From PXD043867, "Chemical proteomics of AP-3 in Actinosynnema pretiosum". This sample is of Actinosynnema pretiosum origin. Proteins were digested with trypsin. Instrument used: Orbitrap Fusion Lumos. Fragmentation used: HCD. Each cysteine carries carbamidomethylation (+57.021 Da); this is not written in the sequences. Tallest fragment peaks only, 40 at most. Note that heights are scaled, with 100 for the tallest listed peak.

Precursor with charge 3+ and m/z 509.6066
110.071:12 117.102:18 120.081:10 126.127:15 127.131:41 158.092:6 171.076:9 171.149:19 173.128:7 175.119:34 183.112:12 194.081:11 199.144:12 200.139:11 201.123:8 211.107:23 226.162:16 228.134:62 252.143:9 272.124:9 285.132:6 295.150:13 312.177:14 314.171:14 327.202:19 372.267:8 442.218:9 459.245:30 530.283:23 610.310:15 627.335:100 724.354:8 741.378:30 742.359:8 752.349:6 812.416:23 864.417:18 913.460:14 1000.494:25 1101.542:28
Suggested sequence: VQVVTSTANPAFHR
Reliability: very high, 99%
Mods: none | Chemical formula: C67H107N21O20 | Matched intensity: 78% | Bonds covered: 12 of 13 | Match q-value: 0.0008 | Observed mass: 1525.798 Da
Peak identities: immonium H at 110.071 | immonium F at 120.081 | y1-NH3+ at 158.092 | internal-VV-CO at 171.149 | internal-VT-CO at 173.128 | y1+ at 175.119 | internal-VT-H2O at 183.112 | internal-VV at 199.144 | a2+ at 200.139 | internal-VT at 201.123 | b2-NH3+ at 211.107 | b2+ at 228.134 | internal-FH at 285.132 | y2-NH3+ at 295.150 | y2+ at 312.177 | y5++ at 314.171 | b3+ at 327.202 | y3-NH3+ at 442.218 | y3+ at 459.245 | y4+ at 530.283 | y5-NH3+ at 610.310 | y5+ at 627.335 | y6-NH3+ at 724.354 | y6+ at 741.378 | y7+ at 812.416 | y8+ at 913.460 | y9+ at 1000.494 | y10+ at 1101.542